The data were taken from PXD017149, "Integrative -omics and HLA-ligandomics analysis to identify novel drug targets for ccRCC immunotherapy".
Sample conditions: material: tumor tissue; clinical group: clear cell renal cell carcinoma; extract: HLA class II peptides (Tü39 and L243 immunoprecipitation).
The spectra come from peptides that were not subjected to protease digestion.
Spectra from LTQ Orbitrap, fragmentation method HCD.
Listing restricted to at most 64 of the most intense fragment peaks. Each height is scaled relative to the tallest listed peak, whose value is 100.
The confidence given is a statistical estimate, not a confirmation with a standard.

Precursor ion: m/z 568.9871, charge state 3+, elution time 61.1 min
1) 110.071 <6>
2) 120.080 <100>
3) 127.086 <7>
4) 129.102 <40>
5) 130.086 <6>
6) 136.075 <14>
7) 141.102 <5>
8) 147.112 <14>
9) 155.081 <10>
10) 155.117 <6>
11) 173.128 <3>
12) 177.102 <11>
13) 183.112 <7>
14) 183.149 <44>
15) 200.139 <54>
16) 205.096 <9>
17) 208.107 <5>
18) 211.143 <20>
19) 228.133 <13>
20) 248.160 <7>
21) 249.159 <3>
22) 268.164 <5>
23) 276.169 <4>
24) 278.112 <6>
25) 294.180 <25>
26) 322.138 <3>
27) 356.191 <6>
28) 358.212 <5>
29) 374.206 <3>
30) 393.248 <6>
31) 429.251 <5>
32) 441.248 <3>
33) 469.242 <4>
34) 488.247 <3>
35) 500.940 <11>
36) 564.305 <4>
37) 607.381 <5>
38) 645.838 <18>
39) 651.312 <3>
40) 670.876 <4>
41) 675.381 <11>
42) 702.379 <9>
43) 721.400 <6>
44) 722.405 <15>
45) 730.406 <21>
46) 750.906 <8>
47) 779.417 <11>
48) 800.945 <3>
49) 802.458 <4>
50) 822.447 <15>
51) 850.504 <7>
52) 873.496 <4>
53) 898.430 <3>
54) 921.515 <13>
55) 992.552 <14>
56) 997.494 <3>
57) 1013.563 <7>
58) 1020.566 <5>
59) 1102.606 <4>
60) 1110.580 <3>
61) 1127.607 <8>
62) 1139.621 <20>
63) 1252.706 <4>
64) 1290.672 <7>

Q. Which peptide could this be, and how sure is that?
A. NIQPIFAVTSRMVKT [secure, 99%]

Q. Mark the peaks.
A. immonium F at 120.080, a_2 at 200.139, y_13-H2O++ at 730.406, y_10 at 1139.621, y_7 at 822.447, y_9 at 992.552, y_8 at 921.515, b_2 at 228.133, y_12++ at 675.381, y_2 at 248.160, b_3 at 356.191, y_6 at 721.400, int. PIFA at 429.251, int. PIF at 358.212, y_11 at 1252.706
Probable second peptide in the scan: FGPIYNYKDTIVFK, 3+, precursor 568.97. Ions: y_1 at 147.112, b_2 at 205.096, y_2 at 294.180, y_3 at 393.248, y_5 at 607.381, y_6 at 722.405, y_7 at 850.504, y_8 at 1013.563, y_9 at 1127.607, y_10 at 1290.672